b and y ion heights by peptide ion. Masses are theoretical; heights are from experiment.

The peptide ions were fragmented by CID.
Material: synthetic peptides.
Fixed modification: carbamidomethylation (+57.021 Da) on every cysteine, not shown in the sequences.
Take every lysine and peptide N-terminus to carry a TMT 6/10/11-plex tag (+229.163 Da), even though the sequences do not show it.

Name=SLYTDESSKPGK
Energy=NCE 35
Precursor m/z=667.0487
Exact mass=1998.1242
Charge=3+
317.202 93 <b1>
376.276 151 <y1>
430.286 93 <b2>
433.297 46 <y2>
444.308 128 <y4++>
487.824 116 <y5++>
530.350 848 <y3>
531.340 534 <y6++>
593.350 163 <b3>
595.861 999 <y7++>
653.374 139 <y8++>
694.397 70 <b4>
703.898 163 <y9++>
735.398 779 <b9++>
783.924 23 <b10++>
785.430 256 <y10++>
809.424 813 <b5>
812.435 46 <b11++>
841.972 232 <y11++>
887.608 46 <y4>
938.467 197 <b6>
974.640 35 <y5>
1025.499 58 <b7>
1061.672 23 <y6>
1112.531 35 <b8>
1469.789 23 <b9>
END

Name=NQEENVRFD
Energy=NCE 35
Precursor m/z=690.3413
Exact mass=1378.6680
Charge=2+
281.113 30 <y2>
344.213 60 <b1>
437.214 50 <y3>
472.272 150 <b2>
518.738 40 <y8++>
536.283 160 <y4>
550.288 999 <b7++>
601.314 240 <b3>
623.823 440 <b8++>
650.326 190 <y5>
730.357 220 <b4>
779.368 160 <y6>
844.400 210 <b5>
908.411 50 <y7>
943.468 110 <b6>
1036.469 60 <y8>
END

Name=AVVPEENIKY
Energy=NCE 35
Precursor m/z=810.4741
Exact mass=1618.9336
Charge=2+
301.207 170 <b1>
400.276 350 <b2>
448.258 20 <y5++>
499.344 390 <b3>
539.339 90 <y2>
561.306 20 <y7++>
596.397 80 <b4>
610.840 50 <y8++>
652.423 140 <y3>
660.374 40 <y9++>
719.937 460 <b9++>
725.440 120 <b5>
766.466 999 <y4>
854.482 40 <b6>
895.509 80 <y5>
968.525 60 <b7>
1024.551 20 <y6>
1081.609 50 <b8>
1121.604 769 <y7>
1220.672 130 <y8>
1319.741 80 <y9>
END

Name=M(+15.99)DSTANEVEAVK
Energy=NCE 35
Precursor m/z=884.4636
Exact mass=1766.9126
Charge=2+
376.276 689 <y1>
377.206 110 <b1>
475.344 250 <y2>
492.233 400 <b2>
546.381 599 <y3>
579.265 70 <b3>
675.424 330 <y4>
680.312 90 <b4>
751.349 160 <b5>
774.492 390 <y5>
865.392 100 <b6>
903.535 190 <y6>
994.435 260 <b7>
1017.578 240 <y7>
1088.615 200 <y8>
1093.503 200 <b8>
1189.663 170 <y9>
1222.546 330 <b9>
1276.695 999 <y10>
1293.583 170 <b10>
1391.722 200 <y11>
1392.651 460 <b11>
END